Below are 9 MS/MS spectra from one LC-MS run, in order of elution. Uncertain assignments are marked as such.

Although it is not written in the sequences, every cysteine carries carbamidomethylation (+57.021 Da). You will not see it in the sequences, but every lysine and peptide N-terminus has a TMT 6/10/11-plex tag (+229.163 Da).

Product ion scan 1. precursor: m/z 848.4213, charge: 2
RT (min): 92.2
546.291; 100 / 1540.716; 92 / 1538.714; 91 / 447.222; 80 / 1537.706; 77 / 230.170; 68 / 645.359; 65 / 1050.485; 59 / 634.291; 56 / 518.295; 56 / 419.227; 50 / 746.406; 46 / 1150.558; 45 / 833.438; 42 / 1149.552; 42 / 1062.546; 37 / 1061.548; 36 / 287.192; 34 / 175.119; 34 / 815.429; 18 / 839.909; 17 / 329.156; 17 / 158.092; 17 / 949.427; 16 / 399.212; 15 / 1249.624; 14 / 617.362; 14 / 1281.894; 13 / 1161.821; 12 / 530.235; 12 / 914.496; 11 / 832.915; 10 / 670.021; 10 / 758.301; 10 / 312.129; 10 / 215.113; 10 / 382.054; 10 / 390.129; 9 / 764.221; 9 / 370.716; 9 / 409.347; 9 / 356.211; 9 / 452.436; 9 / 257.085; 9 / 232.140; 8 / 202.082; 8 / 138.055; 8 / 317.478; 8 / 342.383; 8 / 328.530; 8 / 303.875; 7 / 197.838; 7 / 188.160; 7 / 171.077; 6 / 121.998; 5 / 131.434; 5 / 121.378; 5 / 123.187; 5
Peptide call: GCVVTSVESNSNGR as its M+1 isotope
Match confidence: 99%
Runners-up: none found
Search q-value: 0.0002
Observed mass: 1694.828 Da (M+1 peak)
Labelled peaks:
546.291; 100 <b3> / 1540.716; 92 <?> / 1538.714; 91 <?> / 447.222; 80 <b2> / 1537.706; 77 <?> / 230.170; 68 <cleaved tag> / 645.359; 65 <b4> / 1050.485; 59 <y10> / 634.291; 56 <y6> / 518.295; 56 <a3> / 419.227; 50 <a2> / 746.406; 46 <b5> / 1150.558; 45 <y11+i> / 833.438; 42 <b6> / 1149.552; 42 <y11> / 1062.546; 37 <b8+i> / 1061.548; 36 <b8> / 287.192; 34 <b1> / 175.119; 34 <y1> / 815.429; 18 <b6-H2O> / 839.909; 17 <?> / 329.156; 17 <y3-NH3> / 158.092; 17 <y1-NH3> / 949.427; 16 <y9> / 399.212; 15 <?> / 1249.624; 14 <?> / 617.362; 14 <a4> / 1281.894; 13 <?> / 1161.821; 12 <?> / 530.235; 12 <y5-NH3> / 914.496; 11 <b7-H2O> / 832.915; 10 <?> / 670.021; 10 <?> / 758.301; 10 <?> / 312.129; 10 <?> / 215.113; 10 <y2-NH3> / 382.054; 10 <?> / 390.129; 9 <?> / 764.221; 9 <?> / 370.716; 9 <?> / 409.347; 9 <?> / 356.211; 9 <?> / 452.436; 9 <?> / 257.085; 9 <?> / 232.140; 8 <y2> / 202.082; 8 <int SN> / 138.055; 8 <?> / 317.478; 8 <?> / 342.383; 8 <?> / 328.530; 8 <?> / 303.875; 7 <?> / 197.838; 7 <?> / 188.160; 7 <?> / 171.077; 6 <?> / 121.998; 5 <?> / 131.434; 5 <?> / 121.378; 5 <?> / 123.187; 5 <?>

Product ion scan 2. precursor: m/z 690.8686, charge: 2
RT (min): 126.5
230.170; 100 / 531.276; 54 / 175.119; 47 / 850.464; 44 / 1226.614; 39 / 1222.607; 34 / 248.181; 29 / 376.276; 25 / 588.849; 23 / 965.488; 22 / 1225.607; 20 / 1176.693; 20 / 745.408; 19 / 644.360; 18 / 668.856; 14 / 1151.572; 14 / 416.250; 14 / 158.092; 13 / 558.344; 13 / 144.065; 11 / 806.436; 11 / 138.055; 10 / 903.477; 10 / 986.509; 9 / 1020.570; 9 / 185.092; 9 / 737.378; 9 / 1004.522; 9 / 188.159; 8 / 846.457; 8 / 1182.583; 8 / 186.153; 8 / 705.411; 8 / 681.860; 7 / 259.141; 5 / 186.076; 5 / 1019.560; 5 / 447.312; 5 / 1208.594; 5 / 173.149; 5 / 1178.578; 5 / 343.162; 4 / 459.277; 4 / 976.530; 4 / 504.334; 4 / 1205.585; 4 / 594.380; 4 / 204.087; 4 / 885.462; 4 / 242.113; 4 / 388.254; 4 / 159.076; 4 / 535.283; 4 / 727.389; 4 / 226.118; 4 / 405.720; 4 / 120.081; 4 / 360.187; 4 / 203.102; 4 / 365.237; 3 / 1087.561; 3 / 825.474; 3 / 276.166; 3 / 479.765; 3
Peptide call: WDLTTGTTTR
Match confidence: 99%
Runners-up: none found
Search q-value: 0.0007
Observed mass: 1379.723 Da
Peptide ends: one end was not made by the enzyme
Labelled peaks:
230.170; 100 <cleaved tag> / 531.276; 54 <b2> / 175.119; 47 <y1> / 850.464; 44 <y8> / 1226.614; 39 <?> / 1222.607; 34 <?> / 248.181; 29 <?> / 376.276; 25 <?> / 588.849; 23 <?> / 965.488; 22 <y9> / 1225.607; 20 <?> / 1176.693; 20 <?> / 745.408; 19 <b4> / 644.360; 18 <b3> / 668.856; 14 <?> / 1151.572; 14 <?> / 416.250; 14 <b1> / 158.092; 13 <y1-NH3> / 558.344; 13 <?> / 144.065; 11 <?> / 806.436; 11 <?> / 138.055; 10 <?> / 903.477; 10 <b6> / 986.509; 9 <b7-H2O> / 1020.570; 9 <?> / 185.092; 9 <?> / 737.378; 9 <y7> / 1004.522; 9 <b7> / 188.159; 8 <?> / 846.457; 8 <b5> / 1182.583; 8 <?> / 186.153; 8 <?> / 705.411; 8 <?> / 681.860; 7 <prec-H2O^2> / 259.141; 5 <y2-NH3> / 186.076; 5 <?> / 1019.560; 5 <?> / 447.312; 5 <?> / 1208.594; 5 <?> / 173.149; 5 <?> / 1178.578; 5 <?> / 343.162; 4 <?> / 459.277; 4 <?> / 976.530; 4 <a7> / 504.334; 4 <?> / 1205.585; 4 <?> / 594.380; 4 <?> / 204.087; 4 <?> / 885.462; 4 <b6-H2O> / 242.113; 4 <?> / 388.254; 4 <a1> / 159.076; 4 <?> / 535.283; 4 <y5> / 727.389; 4 <?> / 226.118; 4 <?> / 405.720; 4 <?> / 120.081; 4 <?> / 360.187; 4 <y3-NH3> / 203.102; 4 <?> / 365.237; 3 <?> / 1087.561; 3 <b8-H2O> / 825.474; 3 <?> / 276.166; 3 <y2> / 479.765; 3 <?>

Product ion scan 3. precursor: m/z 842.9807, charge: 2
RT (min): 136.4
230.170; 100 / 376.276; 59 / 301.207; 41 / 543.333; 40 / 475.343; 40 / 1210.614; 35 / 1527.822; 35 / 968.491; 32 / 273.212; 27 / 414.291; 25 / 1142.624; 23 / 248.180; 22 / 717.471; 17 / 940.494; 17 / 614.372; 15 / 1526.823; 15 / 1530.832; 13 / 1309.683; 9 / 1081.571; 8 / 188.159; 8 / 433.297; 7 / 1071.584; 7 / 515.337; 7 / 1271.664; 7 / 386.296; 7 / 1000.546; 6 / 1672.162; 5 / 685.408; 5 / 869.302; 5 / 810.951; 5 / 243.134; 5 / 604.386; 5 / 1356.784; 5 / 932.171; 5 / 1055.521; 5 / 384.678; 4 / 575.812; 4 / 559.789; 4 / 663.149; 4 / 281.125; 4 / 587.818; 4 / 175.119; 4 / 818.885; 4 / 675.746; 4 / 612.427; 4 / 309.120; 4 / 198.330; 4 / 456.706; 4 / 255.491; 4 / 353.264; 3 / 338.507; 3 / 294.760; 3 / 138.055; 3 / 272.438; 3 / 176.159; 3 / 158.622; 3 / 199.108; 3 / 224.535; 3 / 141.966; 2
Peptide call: ALEAAN[-17.0265]GELEVK
Match confidence: 70%
Runners-up: none found
Observed mass: 1683.947 Da
Labelled peaks:
230.170; 100 <cleaved tag> / 376.276; 59 <y1> / 301.207; 41 <b1> / 543.333; 40 <b3> / 475.343; 40 <y2> / 1210.614; 35 <b10> / 1527.822; 35 <?> / 968.491; 32 <b8> / 273.212; 27 <a1> / 414.291; 25 <b2> / 1142.624; 23 <y9> / 248.180; 22 <?> / 717.471; 17 <y4> / 940.494; 17 <a8> / 614.372; 15 <b4> / 1526.823; 15 <?> / 1530.832; 13 <?> / 1309.683; 9 <b11> / 1081.571; 8 <b9> / 188.159; 8 <?> / 433.297; 7 <?> / 1071.584; 7 <y8> / 515.337; 7 <a3> / 1271.664; 7 <y10> / 386.296; 7 <a2> / 1000.546; 6 <y7> / 1672.162; 5 <?> / 685.408; 5 <b5> / 869.302; 5 <?> / 810.951; 5 <?> / 243.134; 5 <int LE> / 604.386; 5 <y3> / 1356.784; 5 <?> / 932.171; 5 <?> / 1055.521; 5 <?> / 384.678; 4 <?> / 575.812; 4 <?> / 559.789; 4 <?> / 663.149; 4 <?> / 281.125; 4 <?> / 587.818; 4 <?> / 175.119; 4 <?> / 818.885; 4 <?> / 675.746; 4 <?> / 612.427; 4 <?> / 309.120; 4 <?> / 198.330; 4 <?> / 456.706; 4 <?> / 255.491; 4 <?> / 353.264; 3 <?> / 338.507; 3 <?> / 294.760; 3 <?> / 138.055; 3 <?> / 272.438; 3 <?> / 176.159; 3 <?> / 158.622; 3 <?> / 199.108; 3 <?> / 224.535; 3 <?> / 141.966; 2 <?>

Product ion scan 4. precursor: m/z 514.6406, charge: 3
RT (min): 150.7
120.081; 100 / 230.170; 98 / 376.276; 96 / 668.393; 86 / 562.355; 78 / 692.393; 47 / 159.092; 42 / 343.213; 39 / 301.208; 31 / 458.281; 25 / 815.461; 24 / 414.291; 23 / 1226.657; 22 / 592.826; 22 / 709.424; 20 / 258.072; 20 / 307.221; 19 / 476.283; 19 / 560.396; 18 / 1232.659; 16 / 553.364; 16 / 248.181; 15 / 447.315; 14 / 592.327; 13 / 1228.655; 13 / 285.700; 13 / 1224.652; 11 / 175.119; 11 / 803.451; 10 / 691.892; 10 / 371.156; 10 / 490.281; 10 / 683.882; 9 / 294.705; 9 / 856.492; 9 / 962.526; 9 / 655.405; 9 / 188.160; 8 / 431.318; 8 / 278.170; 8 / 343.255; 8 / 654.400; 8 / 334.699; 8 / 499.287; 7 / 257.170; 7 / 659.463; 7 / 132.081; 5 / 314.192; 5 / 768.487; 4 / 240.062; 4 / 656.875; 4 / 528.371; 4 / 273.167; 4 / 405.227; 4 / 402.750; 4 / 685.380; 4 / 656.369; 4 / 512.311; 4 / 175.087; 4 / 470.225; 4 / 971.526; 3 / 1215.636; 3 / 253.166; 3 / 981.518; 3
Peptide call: AIRDFFWK as its M+1 isotope
Match confidence: 99%
Runners-up: none found
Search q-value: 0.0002
Observed mass: 1540.900 Da (M+1 peak)
Labelled peaks:
120.081; 100 <Imm-F> / 230.170; 98 <cleaved tag> / 376.276; 96 <y1> / 668.393; 86 <b4-NH3> / 562.355; 78 <y2> / 692.393; 47 <y3-NH3> / 159.092; 42 <Imm-W> / 343.213; 39 <b4^2> / 301.208; 31 <b1> / 458.281; 25 <?> / 815.461; 24 <b5-NH3> / 414.291; 23 <b2> / 1226.657; 22 <?> / 592.826; 22 <?> / 709.424; 20 <y3> / 258.072; 20 <?> / 307.221; 19 <?> / 476.283; 19 <?> / 560.396; 18 <?> / 1232.659; 16 <?> / 553.364; 16 <b3-NH3> / 248.181; 15 <?> / 447.315; 14 <?> / 592.327; 13 <?> / 1228.655; 13 <?> / 285.700; 13 <b3^2> / 1224.652; 11 <?> / 175.119; 11 <?> / 803.451; 10 <?> / 691.892; 10 <?> / 371.156; 10 <?> / 490.281; 10 <b6^2> / 683.882; 9 <?> / 294.705; 9 <?> / 856.492; 9 <y4> / 962.526; 9 <b6-NH3> / 655.405; 9 <?> / 188.160; 8 <?> / 431.318; 8 <?> / 278.170; 8 <?> / 343.255; 8 <?> / 654.400; 8 <?> / 334.699; 8 <b4-NH3^2> / 499.287; 7 <?> / 257.170; 7 <?> / 659.463; 7 <?> / 132.081; 5 <?> / 314.192; 5 <?> / 768.487; 4 <?> / 240.062; 4 <?> / 656.875; 4 <?> / 528.371; 4 <?> / 273.167; 4 <y2-NH3^2> / 405.227; 4 <?> / 402.750; 4 <?> / 685.380; 4 <?> / 656.369; 4 <?> / 512.311; 4 <?> / 175.087; 4 <?> / 470.225; 4 <?> / 971.526; 3 <y5> / 1215.636; 3 <?> / 253.166; 3 <?> / 981.518; 3 <?>

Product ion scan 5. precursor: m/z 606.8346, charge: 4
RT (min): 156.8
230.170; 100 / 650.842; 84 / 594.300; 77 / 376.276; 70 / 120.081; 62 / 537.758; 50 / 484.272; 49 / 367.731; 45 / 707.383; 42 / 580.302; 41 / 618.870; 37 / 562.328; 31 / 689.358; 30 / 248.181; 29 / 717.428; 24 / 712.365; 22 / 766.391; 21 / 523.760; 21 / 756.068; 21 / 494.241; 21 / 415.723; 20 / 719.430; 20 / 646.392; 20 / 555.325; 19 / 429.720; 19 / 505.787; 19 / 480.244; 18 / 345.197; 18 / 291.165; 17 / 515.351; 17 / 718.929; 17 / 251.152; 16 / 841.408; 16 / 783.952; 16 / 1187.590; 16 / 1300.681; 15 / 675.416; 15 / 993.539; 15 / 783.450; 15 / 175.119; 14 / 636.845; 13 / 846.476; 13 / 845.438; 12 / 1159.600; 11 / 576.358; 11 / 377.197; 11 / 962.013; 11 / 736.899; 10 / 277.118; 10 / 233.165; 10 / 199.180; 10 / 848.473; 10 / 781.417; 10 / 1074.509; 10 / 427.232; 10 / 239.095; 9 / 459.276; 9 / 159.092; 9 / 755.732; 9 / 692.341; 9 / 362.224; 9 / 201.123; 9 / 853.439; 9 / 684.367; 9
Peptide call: DRPMEESLLLFEAMRK as its M+1 isotope
Match confidence: 99%
Runners-up: none found
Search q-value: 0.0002
Observed mass: 2423.309 Da (M+1 peak)
Labelled peaks:
230.170; 100 <cleaved tag> / 650.842; 84 <b9^2> / 594.300; 77 <b8^2> / 376.276; 70 <y1> / 120.081; 62 <Imm-F> / 537.758; 50 <b7^2> / 484.272; 49 <b2-NH3> / 367.731; 45 <y4^2> / 707.383; 42 <b10^2> / 580.302; 41 <?> / 618.870; 37 <y8^2> / 562.328; 31 <y7^2> / 689.358; 30 <?> / 248.181; 29 <?> / 717.428; 24 <y4-NH3> / 712.365; 22 <b4-NH3> / 766.391; 21 <?> / 523.760; 21 <?> / 756.068; 21 <?> / 494.241; 21 <b6^2> / 415.723; 20 <?> / 719.430; 20 <y10^2+i> / 646.392; 20 <y3-NH3> / 555.325; 19 <?> / 429.720; 19 <b5^2> / 505.787; 19 <y6^2> / 480.244; 18 <?> / 345.197; 18 <b1> / 291.165; 17 <b3-NH3^2> / 515.351; 17 <y2-NH3> / 718.929; 17 <y10^2> / 251.152; 16 <b2^2> / 841.408; 16 <b5-NH3> / 783.952; 16 <y11^2+i> / 1187.590; 16 <b8> / 1300.681; 15 <b9> / 675.416; 15 <y9^2> / 993.539; 15 <y6-NH3> / 783.450; 15 <y11^2> / 175.119; 14 <?> / 636.845; 13 <?> / 846.476; 13 <y5-NH3> / 845.438; 12 <b12^2> / 1159.600; 11 <a8> / 576.358; 11 <?> / 377.197; 11 <?> / 962.013; 11 <y14^2> / 736.899; 10 <?> / 277.118; 10 <int FE> / 233.165; 10 <?> / 199.180; 10 <?> / 848.473; 10 <?> / 781.417; 10 <?> / 1074.509; 10 <b7> / 427.232; 10 <?> / 239.095; 9 <?> / 459.276; 9 <?> / 159.092; 9 <?> / 755.732; 9 <?> / 692.341; 9 <?> / 362.224; 9 <?> / 201.123; 9 <int SL> / 853.439; 9 <?> / 684.367; 9 <?>

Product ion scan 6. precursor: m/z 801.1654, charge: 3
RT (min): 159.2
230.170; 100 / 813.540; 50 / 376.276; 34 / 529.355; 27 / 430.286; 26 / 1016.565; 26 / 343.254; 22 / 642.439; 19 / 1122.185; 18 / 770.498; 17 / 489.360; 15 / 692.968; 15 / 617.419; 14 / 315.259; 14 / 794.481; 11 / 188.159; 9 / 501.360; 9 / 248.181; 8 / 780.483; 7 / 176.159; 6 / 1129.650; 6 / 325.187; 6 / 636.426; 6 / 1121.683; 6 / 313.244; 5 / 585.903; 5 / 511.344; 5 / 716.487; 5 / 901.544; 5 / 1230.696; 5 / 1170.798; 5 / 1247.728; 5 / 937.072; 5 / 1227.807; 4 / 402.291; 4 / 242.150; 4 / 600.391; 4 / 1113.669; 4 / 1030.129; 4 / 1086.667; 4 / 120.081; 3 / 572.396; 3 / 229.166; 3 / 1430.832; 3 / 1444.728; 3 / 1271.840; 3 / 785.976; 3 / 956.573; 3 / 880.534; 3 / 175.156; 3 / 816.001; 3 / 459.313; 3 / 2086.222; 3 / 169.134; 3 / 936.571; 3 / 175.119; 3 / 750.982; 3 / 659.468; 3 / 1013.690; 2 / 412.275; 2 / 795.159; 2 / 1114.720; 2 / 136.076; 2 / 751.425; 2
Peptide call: LSVLQMDITKPVQIK as its M+1 isotope
Match confidence: 99%
Runners-up: none found
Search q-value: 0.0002
Observed mass: 2400.474 Da (M+1 peak)
Labelled peaks:
230.170; 100 <cleaved tag> / 813.540; 50 <y5> / 376.276; 34 <y1> / 529.355; 27 <b3> / 430.286; 26 <b2> / 1016.565; 26 <b7> / 343.254; 22 <b1> / 642.439; 19 <b4> / 1122.185; 18 <?> / 770.498; 17 <b5> / 489.360; 15 <y2> / 692.968; 15 <y8^2> / 617.419; 14 <y3> / 315.259; 14 <a1> / 794.481; 11 <b10^2> / 188.159; 9 <?> / 501.360; 9 <a3> / 248.181; 8 <?> / 780.483; 7 <?> / 176.159; 6 <?> / 1129.650; 6 <b8> / 325.187; 6 <int PVQ> / 636.426; 6 <y7^2> / 1121.683; 6 <?> / 313.244; 5 <?> / 585.903; 5 <y6^2> / 511.344; 5 <b3-H2O> / 716.487; 5 <y4> / 901.544; 5 <b6> / 1230.696; 5 <b9> / 1170.798; 5 <y6> / 1247.728; 5 <?> / 937.072; 5 <y12^2+i> / 1227.807; 4 <?> / 402.291; 4 <a2> / 242.150; 4 <int LQ> / 600.391; 4 <y3-NH3> / 1113.669; 4 <?> / 1030.129; 4 <?> / 1086.667; 4 <?> / 120.081; 3 <?> / 572.396; 3 <int ITK> / 229.166; 3 <?> / 1430.832; 3 <?> / 1444.728; 3 <?> / 1271.840; 3 <y7> / 785.976; 3 <?> / 956.573; 3 <b13^2> / 880.534; 3 <?> / 175.156; 3 <?> / 816.001; 3 <y10^2> / 459.313; 3 <int TK> / 2086.222; 3 <?> / 169.134; 3 <?> / 936.571; 3 <y12^2> / 175.119; 3 <?> / 750.982; 3 <?> / 659.468; 3 <?> / 1013.690; 2 <?> / 412.275; 2 <b2-H2O> / 795.159; 2 <prec-NH3^3> / 1114.720; 2 <?> / 136.076; 2 <?> / 751.425; 2 <?>

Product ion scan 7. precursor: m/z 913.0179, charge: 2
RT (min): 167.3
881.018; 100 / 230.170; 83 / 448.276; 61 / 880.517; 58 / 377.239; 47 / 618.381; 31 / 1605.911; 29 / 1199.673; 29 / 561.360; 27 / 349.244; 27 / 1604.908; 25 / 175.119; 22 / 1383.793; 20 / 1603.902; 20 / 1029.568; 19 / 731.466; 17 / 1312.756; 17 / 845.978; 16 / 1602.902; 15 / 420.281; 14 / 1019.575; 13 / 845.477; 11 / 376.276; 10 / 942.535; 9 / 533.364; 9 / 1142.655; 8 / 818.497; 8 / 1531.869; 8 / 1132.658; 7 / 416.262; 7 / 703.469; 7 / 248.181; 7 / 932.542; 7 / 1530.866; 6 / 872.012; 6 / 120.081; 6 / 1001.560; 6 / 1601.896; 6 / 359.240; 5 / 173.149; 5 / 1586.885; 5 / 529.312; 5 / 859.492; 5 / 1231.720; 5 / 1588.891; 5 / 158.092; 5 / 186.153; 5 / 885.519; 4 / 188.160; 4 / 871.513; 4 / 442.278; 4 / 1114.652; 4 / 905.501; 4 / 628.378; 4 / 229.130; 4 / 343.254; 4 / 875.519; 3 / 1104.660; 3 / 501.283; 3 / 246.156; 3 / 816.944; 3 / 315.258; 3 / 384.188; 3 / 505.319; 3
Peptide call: FALGLSGGSLVSM[+15.9949]LAR as its M+1 isotope
Match confidence: 99%
Runners-up: none found
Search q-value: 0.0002
Observed mass: 1824.021 Da (M+1 peak)
Labelled peaks:
881.018; 100 <prec-CH4SO^2+i> / 230.170; 83 <cleaved tag> / 448.276; 61 <b2> / 880.517; 58 <prec-CH4SO^2> / 377.239; 47 <b1> / 618.381; 31 <b4> / 1605.911; 29 <?> / 1199.673; 29 <y13-CH4SO> / 561.360; 27 <b3> / 349.244; 27 <a1> / 1604.908; 25 <?> / 175.119; 22 <y1> / 1383.793; 20 <y15-CH4SO> / 1603.902; 20 <?> / 1029.568; 19 <y11-CH4SO> / 731.466; 17 <b5> / 1312.756; 17 <y14-CH4SO> / 845.978; 16 <?> / 1602.902; 15 <?> / 420.281; 14 <a2> / 1019.575; 13 <b9> / 845.477; 11 <?> / 376.276; 10 <?> / 942.535; 9 <y10-CH4SO> / 533.364; 9 <a3> / 1142.655; 8 <y12-CH4SO> / 818.497; 8 <b6> / 1531.869; 8 <?> / 1132.658; 7 <b10> / 416.262; 7 <?> / 703.469; 7 <a5> / 248.181; 7 <?> / 932.542; 7 <b8> / 1530.866; 6 <?> / 872.012; 6 <?> / 120.081; 6 <Imm-F> / 1001.560; 6 <b9-H2O> / 1601.896; 6 <?> / 359.240; 5 <y3> / 173.149; 5 <?> / 1586.885; 5 <?> / 529.312; 5 <y5-CH4SO> / 859.492; 5 <?> / 1231.720; 5 <b11> / 1588.891; 5 <?> / 158.092; 5 <y1-NH3> / 186.153; 5 <?> / 885.519; 4 <y9-CH4SO> / 188.160; 4 <?> / 871.513; 4 <?> / 442.278; 4 <y4-CH4SO> / 1114.652; 4 <b10-H2O> / 905.501; 4 <?> / 628.378; 4 <y6-CH4SO> / 229.130; 4 <y2-NH3> / 343.254; 4 <?> / 875.519; 3 <b7> / 1104.660; 3 <a10> / 501.283; 3 <?> / 246.156; 3 <y2> / 816.944; 3 <?> / 315.258; 3 <?> / 384.188; 3 <?> / 505.319; 3 <?>

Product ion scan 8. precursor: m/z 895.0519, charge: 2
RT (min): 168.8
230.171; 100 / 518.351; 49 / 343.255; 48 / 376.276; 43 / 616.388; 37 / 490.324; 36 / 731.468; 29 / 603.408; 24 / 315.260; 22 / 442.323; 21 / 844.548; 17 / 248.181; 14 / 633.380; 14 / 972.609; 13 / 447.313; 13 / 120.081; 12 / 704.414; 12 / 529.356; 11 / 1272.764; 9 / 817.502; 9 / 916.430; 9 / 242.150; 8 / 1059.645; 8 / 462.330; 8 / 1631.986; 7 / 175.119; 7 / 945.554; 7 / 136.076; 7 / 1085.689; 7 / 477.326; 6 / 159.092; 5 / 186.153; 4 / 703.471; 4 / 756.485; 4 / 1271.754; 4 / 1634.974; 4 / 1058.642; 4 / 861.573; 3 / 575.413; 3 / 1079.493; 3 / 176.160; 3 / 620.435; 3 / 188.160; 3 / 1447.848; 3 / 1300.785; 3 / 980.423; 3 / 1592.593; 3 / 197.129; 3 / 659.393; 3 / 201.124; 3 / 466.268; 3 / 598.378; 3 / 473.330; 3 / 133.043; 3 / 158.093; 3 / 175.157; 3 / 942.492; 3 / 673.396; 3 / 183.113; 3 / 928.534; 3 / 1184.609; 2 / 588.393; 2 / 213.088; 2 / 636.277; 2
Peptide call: LFLQLQLADAAK
Match confidence: 99%
Runners-up: none found
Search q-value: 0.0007
Observed mass: 1788.089 Da
Peptide ends: one end was not made by the enzyme
Labelled peaks:
230.171; 100 <cleaved tag> / 518.351; 49 <y3> / 343.255; 48 <b1> / 376.276; 43 <y1> / 616.388; 37 <?> / 490.324; 36 <b2> / 731.468; 29 <b4> / 603.408; 24 <b3> / 315.260; 22 <a1> / 442.323; 21 <?> / 844.548; 17 <b5> / 248.181; 14 <?> / 633.380; 14 <y4> / 972.609; 13 <b6> / 447.313; 13 <y2> / 120.081; 12 <Imm-F> / 704.414; 12 <y5> / 529.356; 11 <?> / 1272.764; 9 <?> / 817.502; 9 <y6> / 916.430; 9 <?> / 242.150; 8 <int LQ> / 1059.645; 8 <?> / 462.330; 8 <a2> / 1631.986; 7 <?> / 175.119; 7 <?> / 945.554; 7 <y7> / 136.076; 7 <?> / 1085.689; 7 <b7> / 477.326; 6 <?> / 159.092; 5 <?> / 186.153; 4 <?> / 703.471; 4 <a4> / 756.485; 4 <?> / 1271.754; 4 <b9> / 1634.974; 4 <?> / 1058.642; 4 <y8> / 861.573; 3 <?> / 575.413; 3 <a3> / 1079.493; 3 <?> / 176.160; 3 <?> / 620.435; 3 <?> / 188.160; 3 <?> / 1447.848; 3 <?> / 1300.785; 3 <?> / 980.423; 3 <?> / 1592.593; 3 <?> / 197.129; 3 <?> / 659.393; 3 <?> / 201.124; 3 <?> / 466.268; 3 <?> / 598.378; 3 <?> / 473.330; 3 <?> / 133.043; 3 <?> / 158.093; 3 <?> / 175.157; 3 <?> / 942.492; 3 <?> / 673.396; 3 <?> / 183.113; 3 <?> / 928.534; 3 <y7-NH3> / 1184.609; 2 <?> / 588.393; 2 <?> / 213.088; 2 <?> / 636.277; 2 <?>

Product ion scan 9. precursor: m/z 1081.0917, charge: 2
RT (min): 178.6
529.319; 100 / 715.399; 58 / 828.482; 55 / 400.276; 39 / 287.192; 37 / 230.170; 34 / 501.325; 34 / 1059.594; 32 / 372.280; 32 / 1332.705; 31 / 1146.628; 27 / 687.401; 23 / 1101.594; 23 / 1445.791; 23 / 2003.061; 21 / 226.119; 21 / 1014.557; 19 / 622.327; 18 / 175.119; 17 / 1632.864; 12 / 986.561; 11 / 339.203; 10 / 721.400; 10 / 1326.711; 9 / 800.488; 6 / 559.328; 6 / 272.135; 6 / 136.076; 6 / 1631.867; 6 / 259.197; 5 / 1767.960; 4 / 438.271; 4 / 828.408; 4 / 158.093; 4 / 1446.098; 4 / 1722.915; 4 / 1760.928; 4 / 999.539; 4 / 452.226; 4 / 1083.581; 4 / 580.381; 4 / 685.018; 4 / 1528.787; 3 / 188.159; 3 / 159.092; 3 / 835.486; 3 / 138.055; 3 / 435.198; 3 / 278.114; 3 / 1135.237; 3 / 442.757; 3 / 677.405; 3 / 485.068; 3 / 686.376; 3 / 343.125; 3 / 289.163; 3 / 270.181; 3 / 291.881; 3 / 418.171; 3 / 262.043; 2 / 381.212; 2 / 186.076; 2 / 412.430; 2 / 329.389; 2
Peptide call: GLEWLWSPQIVGLYNR as its M+1 isotope
Match confidence: 99%
Runners-up: none found
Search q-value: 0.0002
Observed mass: 2160.169 Da (M+1 peak)
Labelled peaks:
529.319; 100 <b3> / 715.399; 58 <b4> / 828.482; 55 <b5> / 400.276; 39 <b2> / 287.192; 37 <b1> / 230.170; 34 <cleaved tag> / 501.325; 34 <a3> / 1059.594; 32 <y9> / 372.280; 32 <a2> / 1332.705; 31 <y11> / 1146.628; 27 <y10> / 687.401; 23 <a4> / 1101.594; 23 <b7> / 1445.791; 23 <y12> / 2003.061; 21 <?> / 226.119; 21 <int PQ> / 1014.557; 19 <b6> / 622.327; 18 <y5> / 175.119; 17 <y1> / 1632.864; 12 <y13+i> / 986.561; 11 <a6> / 339.203; 10 <int PQI> / 721.400; 10 <y6> / 1326.711; 9 <b9> / 800.488; 6 <a5> / 559.328; 6 <?> / 272.135; 6 <y2-NH3> / 136.076; 6 <Imm-Y> / 1631.867; 6 <y13> / 259.197; 5 <a1> / 1767.960; 4 <?> / 438.271; 4 <int PQIV> / 828.408; 4 <?> / 158.093; 4 <y1-NH3> / 1446.098; 4 <?> / 1722.915; 4 <?> / 1760.928; 4 <y14> / 999.539; 4 <?> / 452.226; 4 <y3> / 1083.581; 4 <b7-H2O> / 580.381; 4 <?> / 685.018; 4 <?> / 1528.787; 3 <?> / 188.159; 3 <?> / 159.092; 3 <Imm-W> / 835.486; 3 <?> / 138.055; 3 <?> / 435.198; 3 <y3-NH3> / 278.114; 3 <int YN> / 1135.237; 3 <?> / 442.757; 3 <?> / 677.405; 3 <?> / 485.068; 3 <?> / 686.376; 3 <?> / 343.125; 3 <?> / 289.163; 3 <y2> / 270.181; 3 <int IVG> / 291.881; 3 <?> / 418.171; 3 <?> / 262.043; 2 <?> / 381.212; 2 <?> / 186.076; 2 <?> / 412.430; 2 <?> / 329.389; 2 <?>

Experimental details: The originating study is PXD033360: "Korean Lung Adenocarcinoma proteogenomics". The sample was prepared from Homo sapiens. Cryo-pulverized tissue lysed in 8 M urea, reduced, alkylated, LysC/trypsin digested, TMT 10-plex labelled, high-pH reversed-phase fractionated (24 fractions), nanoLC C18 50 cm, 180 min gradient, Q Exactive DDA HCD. The protease used was trypsin. MS2 spectra: HCD, acquired on Q Exactive.